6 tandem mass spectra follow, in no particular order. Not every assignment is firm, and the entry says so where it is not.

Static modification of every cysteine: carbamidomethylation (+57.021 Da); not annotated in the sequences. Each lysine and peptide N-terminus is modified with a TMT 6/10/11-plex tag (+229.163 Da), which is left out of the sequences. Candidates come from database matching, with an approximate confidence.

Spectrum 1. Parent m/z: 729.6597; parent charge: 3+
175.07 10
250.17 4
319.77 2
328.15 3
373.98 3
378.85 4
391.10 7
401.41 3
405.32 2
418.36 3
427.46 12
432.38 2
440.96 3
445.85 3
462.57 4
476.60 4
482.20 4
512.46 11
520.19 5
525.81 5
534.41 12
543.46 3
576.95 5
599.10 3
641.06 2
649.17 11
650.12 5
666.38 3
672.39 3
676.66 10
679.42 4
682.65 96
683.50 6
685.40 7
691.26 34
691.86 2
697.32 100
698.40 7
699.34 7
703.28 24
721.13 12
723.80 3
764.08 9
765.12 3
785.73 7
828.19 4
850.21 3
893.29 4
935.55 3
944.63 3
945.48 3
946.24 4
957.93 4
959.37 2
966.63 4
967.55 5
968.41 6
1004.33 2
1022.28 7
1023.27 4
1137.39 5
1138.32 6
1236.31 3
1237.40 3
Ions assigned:
  175.07 y1 +R
  391.10 y3 +SE
  520.19 y4 +E
  649.17 y5 +E
  764.08 y6 +D
  1022.28 y8 +EE
  1137.39 y9 +D
  250.17 b2++ +LR
  525.81 b7++
  1004.33 y8-H2O
  666.38 b4-NH3
  427.46 b6-H3PO4++
  534.41 b8-H3PO4++
  703.28 b10-H2O++
  721.13 b11-H3PO4++
  957.93 b15-H3PO4++
  697.32 prec-H3PO4+++
  650.12 y5 isotope
  765.12 y6 isotope
  1023.27 y8 isotope
Candidate sequences:
#1 LRPSTS(ph)VDEEDEESER	tentative, 60%
#2 LRPST(ph)SVDEEDEESER	doubtful, 30%
#3 LRPS(ph)TSVDEEDEESER	doubtful, 5%
Localization is not certain.

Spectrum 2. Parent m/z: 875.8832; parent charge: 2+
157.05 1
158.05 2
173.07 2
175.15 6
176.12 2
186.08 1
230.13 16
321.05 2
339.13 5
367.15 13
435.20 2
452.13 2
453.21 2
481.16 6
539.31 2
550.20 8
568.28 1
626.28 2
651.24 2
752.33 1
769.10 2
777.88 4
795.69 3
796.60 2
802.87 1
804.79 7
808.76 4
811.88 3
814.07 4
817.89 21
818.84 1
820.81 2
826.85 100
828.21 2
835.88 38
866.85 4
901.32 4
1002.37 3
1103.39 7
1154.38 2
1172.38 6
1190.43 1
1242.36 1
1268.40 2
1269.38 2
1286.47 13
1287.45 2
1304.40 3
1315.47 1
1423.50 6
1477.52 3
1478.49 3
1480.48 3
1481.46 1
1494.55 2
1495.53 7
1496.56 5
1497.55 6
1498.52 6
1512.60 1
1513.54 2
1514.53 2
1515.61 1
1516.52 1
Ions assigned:
  175.15 y1 +R
  452.13 y4 +GGY
  901.32 y9
  1002.37 y10 +T
  1103.39 y11 +T
  367.15 b1 +H
  481.16 b2 +N
  321.05 y2-NH3
  1172.38 y12-H3PO4
  1286.47 y13-H3PO4
  550.20 b3-H3PO4
  651.24 b4-H3PO4
  752.33 b5-H3PO4
  1315.47 b12-H3PO4
  1478.49 b13-H3PO4
  339.13 a1
  826.85 prec-H3PO4++
  866.85 prec-H2O++
  1287.45 y13-H3PO4 isotope
Candidate sequences:
#1 HNS(ph)TTSSTSSGGYR	leaning, 80%
#2 HNST(ph)TSSTSSGGYR	doubtful, 15%
Localization is not certain.

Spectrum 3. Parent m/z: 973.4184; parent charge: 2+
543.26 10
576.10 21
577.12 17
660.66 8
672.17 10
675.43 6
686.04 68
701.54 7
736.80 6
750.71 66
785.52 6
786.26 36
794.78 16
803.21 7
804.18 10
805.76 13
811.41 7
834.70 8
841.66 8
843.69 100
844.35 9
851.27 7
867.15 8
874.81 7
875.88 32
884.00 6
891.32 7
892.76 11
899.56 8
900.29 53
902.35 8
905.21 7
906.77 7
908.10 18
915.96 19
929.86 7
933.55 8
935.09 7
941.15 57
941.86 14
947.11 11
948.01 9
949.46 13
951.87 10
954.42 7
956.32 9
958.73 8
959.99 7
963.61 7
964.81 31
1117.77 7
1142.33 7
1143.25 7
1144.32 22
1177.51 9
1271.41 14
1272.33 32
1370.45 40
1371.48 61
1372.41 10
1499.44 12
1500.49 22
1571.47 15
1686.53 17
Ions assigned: no assignments
Candidate sequences: no peptide assigned

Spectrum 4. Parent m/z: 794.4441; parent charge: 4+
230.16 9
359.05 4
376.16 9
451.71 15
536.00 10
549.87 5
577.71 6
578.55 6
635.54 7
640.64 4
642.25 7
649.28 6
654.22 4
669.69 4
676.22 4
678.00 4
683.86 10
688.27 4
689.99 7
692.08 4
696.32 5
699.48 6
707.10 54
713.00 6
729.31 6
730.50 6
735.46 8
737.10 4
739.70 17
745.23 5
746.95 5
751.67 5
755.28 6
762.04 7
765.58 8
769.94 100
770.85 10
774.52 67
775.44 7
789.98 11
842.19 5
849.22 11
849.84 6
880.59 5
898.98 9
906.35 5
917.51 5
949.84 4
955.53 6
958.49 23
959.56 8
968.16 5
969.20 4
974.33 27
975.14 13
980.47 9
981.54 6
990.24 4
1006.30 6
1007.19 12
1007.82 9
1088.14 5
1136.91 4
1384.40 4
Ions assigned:
  376.16 y1 +K
  536.00 y2 +C
  649.28 y3 +L
  958.49 y6 +PVL
  1136.91 y19++
  451.71 b4++
  549.87 b6++ +PV
  642.25 b9++ +GGA
  735.46 b11++ +EG
  849.22 b13++ +VE
  898.98 b14++ +V
  683.86 b16+++ +PR
  745.23 y4-NH3
  1088.14 y19-H3PO4++
  707.10 b10++ or b17-H3PO4+++
  769.94 prec-H3PO4++++
  789.98 prec-H2O++++
  959.56 y6 isotope
Candidate sequences:
#1 EVSKPVGGAEGVEVPRS(ph)PVLLCK	confident, 99%
Elemental formula: C129[13C]12H240N32[15N]3O42PS

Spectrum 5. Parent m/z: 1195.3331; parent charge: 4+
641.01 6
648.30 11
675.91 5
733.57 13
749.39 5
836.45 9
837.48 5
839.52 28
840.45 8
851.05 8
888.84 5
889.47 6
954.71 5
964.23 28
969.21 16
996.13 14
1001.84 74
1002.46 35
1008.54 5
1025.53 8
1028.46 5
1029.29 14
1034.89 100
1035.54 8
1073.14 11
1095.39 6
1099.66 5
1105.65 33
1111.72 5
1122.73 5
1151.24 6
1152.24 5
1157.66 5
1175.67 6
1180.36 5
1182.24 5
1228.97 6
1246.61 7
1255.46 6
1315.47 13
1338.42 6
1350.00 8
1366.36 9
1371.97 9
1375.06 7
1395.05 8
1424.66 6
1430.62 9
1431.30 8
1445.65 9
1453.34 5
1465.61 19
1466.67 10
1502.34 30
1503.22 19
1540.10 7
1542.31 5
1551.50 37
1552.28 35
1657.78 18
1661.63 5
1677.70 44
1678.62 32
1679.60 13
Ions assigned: no assignments
Candidate sequences: unassigned

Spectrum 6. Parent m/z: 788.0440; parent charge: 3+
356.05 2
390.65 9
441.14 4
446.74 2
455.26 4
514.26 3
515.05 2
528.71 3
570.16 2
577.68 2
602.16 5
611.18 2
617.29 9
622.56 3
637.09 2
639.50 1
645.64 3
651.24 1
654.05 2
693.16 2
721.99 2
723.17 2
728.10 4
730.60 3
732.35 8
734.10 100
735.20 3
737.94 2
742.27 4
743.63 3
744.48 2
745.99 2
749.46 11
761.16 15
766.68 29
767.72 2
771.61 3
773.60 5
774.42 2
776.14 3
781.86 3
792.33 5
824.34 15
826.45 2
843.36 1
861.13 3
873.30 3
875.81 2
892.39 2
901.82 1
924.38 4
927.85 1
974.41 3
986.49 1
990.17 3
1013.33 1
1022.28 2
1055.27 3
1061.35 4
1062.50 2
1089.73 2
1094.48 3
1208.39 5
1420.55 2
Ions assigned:
  617.29 y5
  732.35 y6 +D
  974.41 y8 +LE
  1061.35 y9 +S
  1208.39 y10 +F
  577.68 b7++
  873.30 b12++
  1094.48 b16++
  734.10 y12-H2O++
  390.65 b5-H3PO4++
  455.26 b6-H3PO4++
  528.71 b7-H3PO4++
  602.16 b8-H3PO4++
  645.64 b9-H3PO4++
  766.68 b11-H3PO4++
  824.34 b12-H3PO4++
  1062.50 y9 isotope
Candidate sequences:
#1 ERPVS(ph)EM(ox)FSLEDSIIER	confident, 99%
Elemental formula: C95[13C]4H162N24[15N]O37PS

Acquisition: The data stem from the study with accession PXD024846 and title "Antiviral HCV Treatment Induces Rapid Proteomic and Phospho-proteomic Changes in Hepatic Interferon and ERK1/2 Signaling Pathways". Source species: Homo sapiens. Data acquired on Orbitrap Fusion. Fragment tolerance: 0.5 m/z.